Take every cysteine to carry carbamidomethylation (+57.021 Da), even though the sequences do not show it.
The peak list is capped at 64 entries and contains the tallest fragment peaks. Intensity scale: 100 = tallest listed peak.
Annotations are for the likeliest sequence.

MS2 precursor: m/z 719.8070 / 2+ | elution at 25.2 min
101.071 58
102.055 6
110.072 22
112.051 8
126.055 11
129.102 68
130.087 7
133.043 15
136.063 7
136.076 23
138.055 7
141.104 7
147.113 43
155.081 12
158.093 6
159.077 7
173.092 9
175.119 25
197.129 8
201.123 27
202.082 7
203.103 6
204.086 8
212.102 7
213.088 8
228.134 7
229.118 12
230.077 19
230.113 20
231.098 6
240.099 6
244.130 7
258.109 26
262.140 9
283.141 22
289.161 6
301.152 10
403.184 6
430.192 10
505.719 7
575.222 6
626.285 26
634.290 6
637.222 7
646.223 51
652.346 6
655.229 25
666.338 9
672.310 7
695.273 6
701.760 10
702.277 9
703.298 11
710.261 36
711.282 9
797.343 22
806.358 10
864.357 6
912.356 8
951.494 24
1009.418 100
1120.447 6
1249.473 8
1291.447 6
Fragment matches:
175.119: y1 +R
289.161: y2 +N
634.290: y5 +DTE
797.343: y6 +Y
912.356: y7 +D
1009.418: y8 +P
173.092: b2 +AT
301.152: b3 +Q
430.192: b4 +E
158.093: y1-NH3
1120.447: y9-H2O
155.081: b2-H2O
283.141: b3-H2O
711.282: precursor-NH3++
101.071: imm Q
102.055: imm E
136.076: imm Y
Rank 1: ATQEPDYDTENR 0.99
Elemental formula: C58H87N17O26
Bonds covered: 8 of 11
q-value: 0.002
Source protein: Uncharacterized protein (GL50803_0017571, A8BU68)
Location: 796-807
Peptide ends: one end was not made by the enzyme
Residues the ladder does not order: A1-T2, D8-E10

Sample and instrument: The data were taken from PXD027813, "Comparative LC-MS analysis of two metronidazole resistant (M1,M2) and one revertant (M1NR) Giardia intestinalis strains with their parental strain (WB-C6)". The sample was prepared from Giardia lamblia ATCC 50803. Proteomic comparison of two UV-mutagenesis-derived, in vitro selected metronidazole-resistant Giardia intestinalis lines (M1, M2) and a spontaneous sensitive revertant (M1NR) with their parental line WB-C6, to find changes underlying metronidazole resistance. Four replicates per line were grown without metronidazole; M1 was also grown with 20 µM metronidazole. Conditions of this sample: material: trophozoite cells; medium: TYI-S-33; strain: WB-C6; genotype: parental, metronidazole sensitive. Proteins were proteolysed with trypsin. Mass spectrometer: Q Exactive Plus. Fragmentation method: HCD.